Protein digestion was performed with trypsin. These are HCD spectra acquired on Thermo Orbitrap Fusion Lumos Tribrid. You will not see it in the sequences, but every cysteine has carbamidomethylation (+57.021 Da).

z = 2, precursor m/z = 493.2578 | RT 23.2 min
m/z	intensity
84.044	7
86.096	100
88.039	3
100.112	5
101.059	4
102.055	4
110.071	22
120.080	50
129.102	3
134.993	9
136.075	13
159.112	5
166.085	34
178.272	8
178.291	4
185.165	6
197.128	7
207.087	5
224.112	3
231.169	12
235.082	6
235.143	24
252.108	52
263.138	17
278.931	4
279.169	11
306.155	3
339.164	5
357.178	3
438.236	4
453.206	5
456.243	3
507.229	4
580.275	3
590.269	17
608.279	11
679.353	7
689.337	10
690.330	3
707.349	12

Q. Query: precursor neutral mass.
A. 984.501 Da, obtained as 2 × (m/z − 1.00728).

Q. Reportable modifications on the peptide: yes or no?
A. Modifications to report: none.

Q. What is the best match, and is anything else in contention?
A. HNPTGTVLF, firm, 99%

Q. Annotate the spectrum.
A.
mz,ion
166.085,y1
279.169,y2
252.108,b2
507.229,b5
608.279,b6
707.349,b7
235.082,b2-NH3
590.269,b6-H2O
689.337,b7-H2O
224.112,a2
679.353,a7
357.178,int(PTGT)
456.243,int(PTGTV)
86.096,immonium L/I
110.071,immonium H
120.080,immonium F

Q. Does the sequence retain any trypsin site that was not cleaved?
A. Missed cleavages: none.

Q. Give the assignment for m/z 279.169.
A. m/z 279.169 is y2: the last 2 residues (LF), charge 1+.

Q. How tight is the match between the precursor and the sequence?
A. Calculation gives m/z 493.2587, hence an error of -1.9 ppm.

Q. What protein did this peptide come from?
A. Plasminogen activator inhibitor 1 (SERPINE1, P05121), residues 387 to 395.